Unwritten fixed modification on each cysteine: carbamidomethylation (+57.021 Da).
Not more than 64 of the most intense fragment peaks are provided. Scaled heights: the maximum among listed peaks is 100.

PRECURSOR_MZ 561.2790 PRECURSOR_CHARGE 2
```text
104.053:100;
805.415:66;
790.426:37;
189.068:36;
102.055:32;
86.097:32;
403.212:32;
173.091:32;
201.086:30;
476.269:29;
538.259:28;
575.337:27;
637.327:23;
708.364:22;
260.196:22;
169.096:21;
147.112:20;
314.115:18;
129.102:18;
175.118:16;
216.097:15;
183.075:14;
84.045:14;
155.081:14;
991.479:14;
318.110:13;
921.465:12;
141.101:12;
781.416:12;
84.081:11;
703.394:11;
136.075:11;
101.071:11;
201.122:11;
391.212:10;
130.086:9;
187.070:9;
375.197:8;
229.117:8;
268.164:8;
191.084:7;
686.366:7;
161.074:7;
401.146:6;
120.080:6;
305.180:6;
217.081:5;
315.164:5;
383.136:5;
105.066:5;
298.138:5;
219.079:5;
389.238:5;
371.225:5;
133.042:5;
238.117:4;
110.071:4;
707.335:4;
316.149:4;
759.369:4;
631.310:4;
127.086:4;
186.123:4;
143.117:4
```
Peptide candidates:
1. EAMSQVSELK, very strong
Formula: C46H80N12O18S | Mass error: +0.0 ppm | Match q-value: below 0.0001 | From protein: Myosin-10-like (myh14, A0A671X9Y8) | Protein's organism: Sparus aurata | Order not fixed by the main ion series: E1-A2
Peaks accounted for: 104.053 Imm-M; 790.426 y(7); 102.055 a(1); 86.097 Imm-L/I; 173.091 a(2); 201.086 b(2); 476.269 y(4); 575.337 y(5); 260.196 y(2); 147.112 y(1); 314.115 b(3)-H2O; 129.102 y(1)-H2O; 216.097 int. SQ; 183.075 b(2)-H2O; 84.045 Imm-E-H2O; 921.465 y(8); 84.081 Imm-K-NH3; 703.394 y(6); 101.071 Imm-Q; 130.086 y(1)-NH3; 191.084 int. MS-CO; 686.366 y(6)-NH3; 401.146 b(4)-H2O; 217.081 int. SE; 315.164 int. SQV; 298.138 int. VSE-H2O; 219.079 int. MS; 389.238 y(3); 371.225 y(3)-H2O; 316.149 int. VSE

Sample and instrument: Species: Sparus aurata. Conditions of this sample: material: skin mucus; treatment: hypoxia. Peptides were produced with trypsin as the protease. Spectrometer: Q Exactive.